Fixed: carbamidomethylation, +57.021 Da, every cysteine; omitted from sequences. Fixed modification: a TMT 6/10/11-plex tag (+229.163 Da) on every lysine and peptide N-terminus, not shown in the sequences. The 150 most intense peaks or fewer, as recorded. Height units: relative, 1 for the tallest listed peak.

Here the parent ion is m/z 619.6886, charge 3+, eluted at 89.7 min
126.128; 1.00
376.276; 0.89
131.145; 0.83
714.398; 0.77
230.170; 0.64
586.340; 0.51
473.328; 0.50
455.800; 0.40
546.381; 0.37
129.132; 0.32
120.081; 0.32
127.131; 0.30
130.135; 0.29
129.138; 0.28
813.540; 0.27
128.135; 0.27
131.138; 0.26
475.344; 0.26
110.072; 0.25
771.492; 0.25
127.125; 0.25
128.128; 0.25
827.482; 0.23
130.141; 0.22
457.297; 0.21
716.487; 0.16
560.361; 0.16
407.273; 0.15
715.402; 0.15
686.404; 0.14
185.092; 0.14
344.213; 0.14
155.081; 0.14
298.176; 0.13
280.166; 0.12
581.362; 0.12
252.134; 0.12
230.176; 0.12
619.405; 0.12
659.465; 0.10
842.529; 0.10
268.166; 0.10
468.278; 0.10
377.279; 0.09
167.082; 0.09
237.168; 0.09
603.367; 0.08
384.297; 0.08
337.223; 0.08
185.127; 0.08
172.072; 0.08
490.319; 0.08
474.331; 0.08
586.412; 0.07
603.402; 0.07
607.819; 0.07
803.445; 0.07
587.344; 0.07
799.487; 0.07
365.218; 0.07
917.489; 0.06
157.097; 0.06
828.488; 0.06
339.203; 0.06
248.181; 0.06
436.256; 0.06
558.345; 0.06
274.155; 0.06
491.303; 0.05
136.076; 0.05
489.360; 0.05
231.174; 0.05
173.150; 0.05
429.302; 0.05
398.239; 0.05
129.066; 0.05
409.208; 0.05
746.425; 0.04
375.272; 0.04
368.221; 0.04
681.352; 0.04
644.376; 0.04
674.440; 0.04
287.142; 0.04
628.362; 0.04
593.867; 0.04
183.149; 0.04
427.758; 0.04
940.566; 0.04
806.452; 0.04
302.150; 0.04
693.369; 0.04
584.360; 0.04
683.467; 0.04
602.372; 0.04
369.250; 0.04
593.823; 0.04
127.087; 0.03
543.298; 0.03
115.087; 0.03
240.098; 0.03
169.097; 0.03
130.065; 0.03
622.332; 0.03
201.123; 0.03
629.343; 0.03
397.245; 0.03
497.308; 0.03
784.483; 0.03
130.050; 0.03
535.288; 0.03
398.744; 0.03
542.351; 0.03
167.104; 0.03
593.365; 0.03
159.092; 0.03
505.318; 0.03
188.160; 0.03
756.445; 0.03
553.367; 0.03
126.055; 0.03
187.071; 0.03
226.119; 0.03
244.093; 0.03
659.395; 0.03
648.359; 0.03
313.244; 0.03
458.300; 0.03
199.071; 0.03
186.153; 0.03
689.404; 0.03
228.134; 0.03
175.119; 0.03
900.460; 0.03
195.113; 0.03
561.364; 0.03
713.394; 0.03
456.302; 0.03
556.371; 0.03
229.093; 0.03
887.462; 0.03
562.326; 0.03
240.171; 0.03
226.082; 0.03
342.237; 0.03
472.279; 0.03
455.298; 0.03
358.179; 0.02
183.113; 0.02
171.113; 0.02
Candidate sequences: {"NLEQILNGGESPK": 0.99}
PTMs: only the fixed ones; Molecular formula: C75[13C]8H139N19[15N]2O26; Bond coverage: 12 of 12; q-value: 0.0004; Source protein: Striatin-3 (STRN3, Q13033); Protein positions: 219-231; Residues whose order the peaks leave open: none
Fragment assignments: 376.276 y1, 473.328 y2, 237.168 y2^2+, 560.361 y3, 689.404 y4, 746.425 y5, 803.445 y6, 917.489 y7, 344.213 b1, 457.297 b2, 586.340 b3, 714.398 b4, 827.482 b5, 940.566 b6, 542.351 y3-H2O, 900.460 y7-NH3, 429.302 a2, 558.345 a3, 686.404 a4, 799.487 a5, 226.082 GGE-H2O internal, 229.093 NGG internal, 244.093 GGE internal, 398.239 ILNG internal, 230.170 cleaved tag, 126.128 reporter ion, 127.125 reporter ion, 127.131 reporter ion, 128.128 reporter ion, 128.135 reporter ion, 129.132 reporter ion, 129.138 reporter ion, 130.135 reporter ion, 130.141 reporter ion, 131.138 reporter ion, 131.145 reporter ion, 231.174 cleaved tag isotope, 377.279 y1 isotope, 458.300 b2 isotope, 474.331 y2 isotope, 561.364 y3 isotope, 587.344 b3 isotope, 715.402 b4 isotope, 828.488 b5 isotope

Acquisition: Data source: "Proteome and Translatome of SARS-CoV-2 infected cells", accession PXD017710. The sample originates from Homo sapiens. Sample details: run type: fraction series; material: cells; fraction: 5. Proteolysis: trypsin. Note that the data were acquired on Q Exactive HF with HCD fragmentation.